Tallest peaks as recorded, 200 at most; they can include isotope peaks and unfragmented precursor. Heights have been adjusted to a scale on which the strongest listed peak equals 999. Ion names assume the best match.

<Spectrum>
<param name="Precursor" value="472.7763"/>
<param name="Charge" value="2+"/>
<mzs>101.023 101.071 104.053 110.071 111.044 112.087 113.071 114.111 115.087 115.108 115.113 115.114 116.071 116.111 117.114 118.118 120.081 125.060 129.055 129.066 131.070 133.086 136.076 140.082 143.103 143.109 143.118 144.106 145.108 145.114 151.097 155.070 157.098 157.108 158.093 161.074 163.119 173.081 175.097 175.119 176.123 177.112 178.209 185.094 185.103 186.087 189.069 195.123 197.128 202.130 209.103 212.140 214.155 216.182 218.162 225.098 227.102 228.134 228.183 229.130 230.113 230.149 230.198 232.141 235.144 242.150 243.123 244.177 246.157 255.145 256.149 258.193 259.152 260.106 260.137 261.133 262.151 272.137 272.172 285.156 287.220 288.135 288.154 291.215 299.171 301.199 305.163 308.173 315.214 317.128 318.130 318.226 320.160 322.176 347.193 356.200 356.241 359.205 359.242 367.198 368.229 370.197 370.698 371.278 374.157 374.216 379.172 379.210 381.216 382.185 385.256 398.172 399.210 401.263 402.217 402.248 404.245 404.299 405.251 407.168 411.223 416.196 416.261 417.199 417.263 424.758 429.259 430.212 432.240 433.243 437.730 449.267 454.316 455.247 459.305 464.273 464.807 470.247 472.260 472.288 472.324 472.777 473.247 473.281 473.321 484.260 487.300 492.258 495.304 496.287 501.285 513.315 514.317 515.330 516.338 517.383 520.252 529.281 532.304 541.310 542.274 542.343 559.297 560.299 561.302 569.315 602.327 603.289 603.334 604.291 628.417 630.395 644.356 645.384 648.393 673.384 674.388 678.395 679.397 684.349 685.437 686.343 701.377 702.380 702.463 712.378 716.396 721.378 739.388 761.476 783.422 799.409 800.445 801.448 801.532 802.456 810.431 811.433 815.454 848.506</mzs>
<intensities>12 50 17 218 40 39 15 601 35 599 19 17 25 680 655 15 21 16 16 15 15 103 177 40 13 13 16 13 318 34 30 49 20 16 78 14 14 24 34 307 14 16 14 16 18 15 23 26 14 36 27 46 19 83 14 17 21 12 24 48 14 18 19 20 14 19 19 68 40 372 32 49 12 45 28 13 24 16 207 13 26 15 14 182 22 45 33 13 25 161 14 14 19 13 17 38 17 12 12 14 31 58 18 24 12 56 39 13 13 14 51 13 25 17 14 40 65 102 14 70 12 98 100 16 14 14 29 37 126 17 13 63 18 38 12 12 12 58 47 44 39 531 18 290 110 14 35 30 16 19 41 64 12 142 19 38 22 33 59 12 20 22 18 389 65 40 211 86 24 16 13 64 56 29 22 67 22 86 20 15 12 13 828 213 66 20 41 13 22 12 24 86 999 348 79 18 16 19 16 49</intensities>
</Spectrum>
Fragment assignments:
ion	m/z
y1	175.119
y2	272.172
y3	385.256
y4	513.315
y5	644.356
y6	701.377
b1	244.177
b2	301.199
b3	432.240
b4	560.299
b5	673.384
y1-H2O	157.108
y1-NH3	158.093
y2-NH3	255.145
y3-NH3	368.229
y4-H2O	495.304
y4-NH3	496.287
y6-NH3	684.349
a1	216.182
a3	404.245
a4	532.304
a5	645.384
p(2+)	472.777
internal-GMQ	317.128
internal-GMQI	430.212
internal-MQIP	470.247
Imm-Q	101.071
Imm-M	104.053
Imm-R-NH3	112.087
tag ion	145.108
reporter	114.111
reporter	115.108
reporter	115.113
reporter	115.114
reporter	116.111
reporter	117.114
reporter isotope	118.118
y1 isotope	176.123
y2-NH3 isotope	256.149
internal-GMQ isotope	318.130
a3 isotope	405.251
b3 isotope	433.243
p(2+) isotope	473.281
y4 isotope	514.317
b4 isotope	561.302
b5 isotope	674.388
y6 isotope	702.380
Proposed sequence: (+144.10)-VGMQIPR (secure, 99%)
Molecular formula: C38[13C]3H73N12[15N]O10S
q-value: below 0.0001
Source protein: NADH-ubiquinone oxidoreductase 75 kDa subunit, mitochondrial (Ndufs1, Q91VD9)
Protein positions: 56-62
Residues whose order the peaks leave open: none

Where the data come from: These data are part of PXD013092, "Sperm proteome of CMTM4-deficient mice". Source species: Mus musculus. The sample: material: sperm; itraq mix: Cmtm4 knockout and wild type. Protease used: trypsin. These spectra were measured on Q Exactive.